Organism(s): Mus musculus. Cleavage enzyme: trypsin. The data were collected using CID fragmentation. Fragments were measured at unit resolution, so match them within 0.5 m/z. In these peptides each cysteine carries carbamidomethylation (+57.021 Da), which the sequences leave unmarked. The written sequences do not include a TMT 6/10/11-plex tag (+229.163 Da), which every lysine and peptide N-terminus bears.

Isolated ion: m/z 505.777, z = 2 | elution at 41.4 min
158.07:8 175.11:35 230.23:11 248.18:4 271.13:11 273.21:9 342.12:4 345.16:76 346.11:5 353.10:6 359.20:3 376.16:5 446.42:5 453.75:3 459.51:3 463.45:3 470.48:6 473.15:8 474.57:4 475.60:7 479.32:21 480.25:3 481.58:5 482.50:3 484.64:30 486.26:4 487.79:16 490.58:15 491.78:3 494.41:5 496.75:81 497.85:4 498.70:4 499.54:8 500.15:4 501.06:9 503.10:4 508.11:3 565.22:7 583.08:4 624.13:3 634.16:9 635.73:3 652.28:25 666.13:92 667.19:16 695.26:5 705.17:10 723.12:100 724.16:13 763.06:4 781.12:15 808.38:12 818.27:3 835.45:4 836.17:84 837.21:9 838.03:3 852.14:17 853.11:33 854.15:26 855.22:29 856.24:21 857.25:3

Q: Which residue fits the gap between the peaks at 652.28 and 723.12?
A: A gap of 70.84 fits alanine (A), residue mass 71.04.

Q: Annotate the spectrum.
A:
y1 +R	175.11
y3 +AL	359.20
y5 +GS	503.10
y6 +Y	666.13
b1 +D	345.16
b2 +Y	508.11
b3 +G	565.22
b4 +S	652.28
b5 +A	723.12
b6 +L	836.17
y1-NH3	158.07
y2-NH3	271.13
y3-NH3	342.12
b4-H2O	634.16
b5-H2O	705.17
b6-H2O	818.27
a5	695.26
precursor-H2O^2+	496.75
y6 iso1	667.19
b5 iso1	724.16
b6 iso1	837.21

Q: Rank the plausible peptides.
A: DYGSALR [confident, 99%]

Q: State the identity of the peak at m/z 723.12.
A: That peak, m/z 723.12, is b5: the first 5 residues (DYGSA), charge 1+.

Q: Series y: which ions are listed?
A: y1, y3, y5 and y6.

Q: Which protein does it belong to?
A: Protein tweety homolog 1 (Ttyh1, Q9D3A9), residues 376 to 382.

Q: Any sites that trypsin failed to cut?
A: No.